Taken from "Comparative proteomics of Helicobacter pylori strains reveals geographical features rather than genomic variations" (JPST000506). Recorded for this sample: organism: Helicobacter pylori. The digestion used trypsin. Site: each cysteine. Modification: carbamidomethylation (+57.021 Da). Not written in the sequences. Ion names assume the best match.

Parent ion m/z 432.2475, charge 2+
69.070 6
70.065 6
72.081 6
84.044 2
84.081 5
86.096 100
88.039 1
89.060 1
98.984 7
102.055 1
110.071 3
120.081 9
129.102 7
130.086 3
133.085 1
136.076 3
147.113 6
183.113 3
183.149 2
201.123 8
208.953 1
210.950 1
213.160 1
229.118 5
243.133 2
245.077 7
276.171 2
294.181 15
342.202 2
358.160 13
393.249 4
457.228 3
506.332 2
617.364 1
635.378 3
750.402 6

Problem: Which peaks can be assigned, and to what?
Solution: y1 147.113, y2 294.181, y4 506.332, y5 635.378, b2 229.118, b3 358.160, b4 457.228, y1-H2O 129.102, y1-NH3 130.086, y2-H2O 276.171, y5-H2O 617.364, a1 88.039, a2 201.123, internal VL 213.160, internal IE 243.133, internal IEV 342.202, V immonium 72.081, E-H2O immonium 84.044, K-NH3 immonium 84.081, L/I immonium 86.096, E immonium 102.055, F immonium 120.081

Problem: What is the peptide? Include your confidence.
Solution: {"DIEVLFK": "99%"}

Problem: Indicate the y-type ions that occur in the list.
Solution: y1, y2, y4 and y5.

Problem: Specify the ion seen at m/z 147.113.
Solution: Peak m/z 147.113 -> y1: the last residue (K), charge 1+.

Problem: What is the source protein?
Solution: NH(3)-dependent NAD(+) synthetase (nadE, A0AAW9KPR0, Helicobacter pylori), residues 209 to 215.

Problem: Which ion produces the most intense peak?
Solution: Ion: L/I immonium. m/z: 86.096. Corresponds to the immonium ion of leucine or isoleucine.